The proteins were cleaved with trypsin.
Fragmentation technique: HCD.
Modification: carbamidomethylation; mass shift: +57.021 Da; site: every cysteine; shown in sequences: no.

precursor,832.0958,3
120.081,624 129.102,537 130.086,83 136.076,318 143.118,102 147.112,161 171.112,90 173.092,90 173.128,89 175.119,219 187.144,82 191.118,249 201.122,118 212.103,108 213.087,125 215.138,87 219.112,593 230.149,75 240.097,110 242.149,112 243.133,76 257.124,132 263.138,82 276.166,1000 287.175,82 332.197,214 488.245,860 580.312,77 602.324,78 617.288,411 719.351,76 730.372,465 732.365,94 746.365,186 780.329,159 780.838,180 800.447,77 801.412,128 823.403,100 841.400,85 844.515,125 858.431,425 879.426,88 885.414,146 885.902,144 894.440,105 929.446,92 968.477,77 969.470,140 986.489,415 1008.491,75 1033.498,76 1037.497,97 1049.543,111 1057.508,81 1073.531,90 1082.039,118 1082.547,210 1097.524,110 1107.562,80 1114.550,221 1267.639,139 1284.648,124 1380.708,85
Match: FAIFTKPNYQGLQQQLEPDTR (confidence 0.99)
Chemical formula: C113H172N30O34
Monoisotopic mass: 2493.2652 Da
Error: +0.1 ppm
Matched intensity: 68%
Cleavages seen: 13 of 20
Observed mass: 2493.266 Da
Peak annotations: 175.119 -> y1; 276.166 -> y2; 488.245 -> y4; 617.288 -> y5; 730.372 -> y6; 858.431 -> y7; 986.489 -> y8; 1114.550 -> y9; 1284.648 -> y11; 1082.039 -> y18^2; 219.112 -> b2; 332.197 -> b3; 580.312 -> b5; 1267.639 -> b11; 841.400 -> y7-NH3; 968.477 -> y8-H2O; 969.470 -> y8-NH3; 1097.524 -> y9-NH3; 1073.531 -> y18-NH3^2; 191.118 -> a2; 143.118 -> int GL-CO; 171.112 -> int GL; 212.103 -> int PN; 213.087 -> int PD; 215.138 -> int LE-CO; 230.149 -> int TK; 242.149 -> int LQ; 243.133 -> int LE; 257.124 -> int QQ; 120.081 -> imm. F; 136.076 -> imm. Y; 1082.547 -> y18^2 M+1